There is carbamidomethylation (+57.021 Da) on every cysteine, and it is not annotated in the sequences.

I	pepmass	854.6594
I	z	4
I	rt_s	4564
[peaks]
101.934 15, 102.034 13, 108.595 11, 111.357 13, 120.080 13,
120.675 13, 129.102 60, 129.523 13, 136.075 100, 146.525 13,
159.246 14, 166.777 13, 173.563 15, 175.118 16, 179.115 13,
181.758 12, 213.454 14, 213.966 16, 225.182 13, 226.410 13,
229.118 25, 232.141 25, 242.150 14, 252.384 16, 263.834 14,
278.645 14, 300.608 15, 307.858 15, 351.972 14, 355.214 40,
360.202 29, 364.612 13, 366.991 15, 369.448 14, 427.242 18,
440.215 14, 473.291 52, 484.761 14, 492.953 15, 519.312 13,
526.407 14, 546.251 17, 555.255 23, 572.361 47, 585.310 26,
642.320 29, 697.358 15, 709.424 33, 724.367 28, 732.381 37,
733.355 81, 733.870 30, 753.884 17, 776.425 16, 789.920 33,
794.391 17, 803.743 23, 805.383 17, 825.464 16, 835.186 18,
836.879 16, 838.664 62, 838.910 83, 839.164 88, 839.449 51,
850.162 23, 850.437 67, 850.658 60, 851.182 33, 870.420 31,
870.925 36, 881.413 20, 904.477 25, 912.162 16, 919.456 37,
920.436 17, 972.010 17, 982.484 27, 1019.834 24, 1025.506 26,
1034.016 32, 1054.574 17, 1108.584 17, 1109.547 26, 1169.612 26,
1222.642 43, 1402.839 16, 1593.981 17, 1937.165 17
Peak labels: [(175.118, "y(1)"), (232.141, "y(2)"), (360.202, "y(3)"), (473.291, "y(4)"), (572.361, "y(5)"), (709.424, "y(6)"), (355.214, "y(6)(2+)"), (427.242, "y(8)(2+)"), (1054.574, "y(10)"), (642.320, "y(12)(2+)"), (805.383, "y(14)(2+)"), (919.456, "y(16)(2+)"), (585.310, "b(5)"), (732.381, "b(6)"), (440.215, "b(7)(2+)"), (555.255, "b(9)(2+)"), (733.355, "b(12)(2+)"), (789.920, "b(13)(2+)"), (839.449, "b(14)(2+)"), (546.251, "b(9)-H2O(2+)"), (724.367, "b(12)-H2O(2+)"), (850.162, "p-H2O(4+)"), (120.080, "imm(F)"), (136.075, "imm(Y)")]
Peptide call: AREDIFM(+15.99)ETLKDIVEYYNDSNGSHVLQGR 0.90
Intensity explained: 35%; Protein: Zinc-alpha-2-glycoprotein (AZGP1, P25311); Residues: 92-120; Observed mass: 3414.608 Da

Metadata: Derived from Homo sapiens. Proteins were proteolysed with trypsin. The data were collected using HCD fragmentation.